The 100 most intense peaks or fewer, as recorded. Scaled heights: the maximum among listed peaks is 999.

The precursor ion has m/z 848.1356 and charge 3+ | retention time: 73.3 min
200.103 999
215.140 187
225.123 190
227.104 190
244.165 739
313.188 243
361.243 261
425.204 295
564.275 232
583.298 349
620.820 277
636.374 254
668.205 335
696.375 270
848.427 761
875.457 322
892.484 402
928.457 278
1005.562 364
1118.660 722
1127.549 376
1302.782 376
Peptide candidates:
1. (+57.02)-AALSSQQQQQLALLLQQFQTLK - very low
Precursor neutral mass: 2541.385 Da
Explained peaks:
ion	m/z
b2	200.10
internal TL	215.14
b3	313.19
y3	361.24
y5	636.37
y7-NH3	875.46
y7	892.48
y9	1118.66
b10	1127.55
y11	1302.78

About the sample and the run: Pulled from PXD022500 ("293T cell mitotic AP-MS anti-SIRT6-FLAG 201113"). The analysed material came from Homo sapiens. The sample: strain: HEK293T; material: cells; treatment: paclitaxel (mitotic arrest); time: mitosis; medium: DMEM with 10% fetal bovine serum; extract: anti-FLAG immunoprecipitation, in-gel digest. Protease: trypsin. The instrument in this experiment was Q Exactive HF; ions were fragmented by HCD.